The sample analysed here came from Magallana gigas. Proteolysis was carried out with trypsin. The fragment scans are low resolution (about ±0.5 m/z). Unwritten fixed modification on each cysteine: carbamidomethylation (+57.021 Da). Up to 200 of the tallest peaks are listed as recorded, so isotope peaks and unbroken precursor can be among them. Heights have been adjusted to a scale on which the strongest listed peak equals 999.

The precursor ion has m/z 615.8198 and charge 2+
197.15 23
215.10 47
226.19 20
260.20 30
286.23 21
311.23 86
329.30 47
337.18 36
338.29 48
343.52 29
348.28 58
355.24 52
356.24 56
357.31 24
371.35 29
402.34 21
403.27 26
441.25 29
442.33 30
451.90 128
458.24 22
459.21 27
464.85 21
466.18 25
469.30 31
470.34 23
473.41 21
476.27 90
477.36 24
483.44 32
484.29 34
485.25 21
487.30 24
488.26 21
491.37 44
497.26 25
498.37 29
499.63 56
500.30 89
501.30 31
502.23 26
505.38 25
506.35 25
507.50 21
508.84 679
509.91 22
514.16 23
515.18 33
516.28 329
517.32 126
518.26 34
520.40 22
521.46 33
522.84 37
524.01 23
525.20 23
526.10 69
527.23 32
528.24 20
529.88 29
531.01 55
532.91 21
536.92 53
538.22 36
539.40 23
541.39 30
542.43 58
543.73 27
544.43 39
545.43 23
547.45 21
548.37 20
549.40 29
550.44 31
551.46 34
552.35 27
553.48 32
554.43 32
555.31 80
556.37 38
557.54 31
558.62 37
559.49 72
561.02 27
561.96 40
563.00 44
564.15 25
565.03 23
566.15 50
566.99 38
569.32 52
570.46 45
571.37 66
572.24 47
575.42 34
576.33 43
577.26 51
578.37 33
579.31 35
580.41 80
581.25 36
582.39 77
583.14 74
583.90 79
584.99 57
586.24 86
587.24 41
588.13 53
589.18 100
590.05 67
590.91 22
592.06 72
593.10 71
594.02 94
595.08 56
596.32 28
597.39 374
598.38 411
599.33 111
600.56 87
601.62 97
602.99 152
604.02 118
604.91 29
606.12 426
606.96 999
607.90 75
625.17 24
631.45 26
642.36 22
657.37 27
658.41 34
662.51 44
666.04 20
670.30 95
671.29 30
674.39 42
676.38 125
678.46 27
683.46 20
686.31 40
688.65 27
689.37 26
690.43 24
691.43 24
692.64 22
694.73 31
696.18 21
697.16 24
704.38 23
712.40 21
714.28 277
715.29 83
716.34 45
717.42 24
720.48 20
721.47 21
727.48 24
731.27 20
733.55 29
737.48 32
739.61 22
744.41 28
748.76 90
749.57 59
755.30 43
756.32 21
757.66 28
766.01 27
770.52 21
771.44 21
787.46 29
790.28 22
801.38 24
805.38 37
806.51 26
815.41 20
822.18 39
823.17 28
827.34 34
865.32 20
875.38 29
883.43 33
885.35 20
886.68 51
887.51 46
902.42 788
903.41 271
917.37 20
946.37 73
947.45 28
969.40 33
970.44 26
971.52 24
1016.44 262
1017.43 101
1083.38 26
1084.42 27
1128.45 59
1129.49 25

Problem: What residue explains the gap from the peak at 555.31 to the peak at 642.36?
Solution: Gap: 87.05 | Match: serine (S) | Residue mass: 87.03

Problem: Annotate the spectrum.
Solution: 476.27 -> y4; 589.18 -> y5 +I; 676.38 -> y6 +S; 805.38 -> y7 +E; 902.42 -> y8 +P; 451.90 -> y8++; 1016.44 -> y9 +N; 508.84 -> y9++; 215.10 -> b2 +LT; 555.31 -> b5 +NPE; 642.36 -> b6 +S; 883.43 -> b8 +IQ; 311.23 -> b3-H2O; 606.96 -> p-H2O++; 477.36 -> y4 isotope; 556.37 -> b5 isotope; 903.41 -> y8 isotope; 1017.43 -> y9 isotope

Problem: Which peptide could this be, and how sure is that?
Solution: LTNPESIQNSK (0.99)

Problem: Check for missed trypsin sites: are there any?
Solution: No site was missed.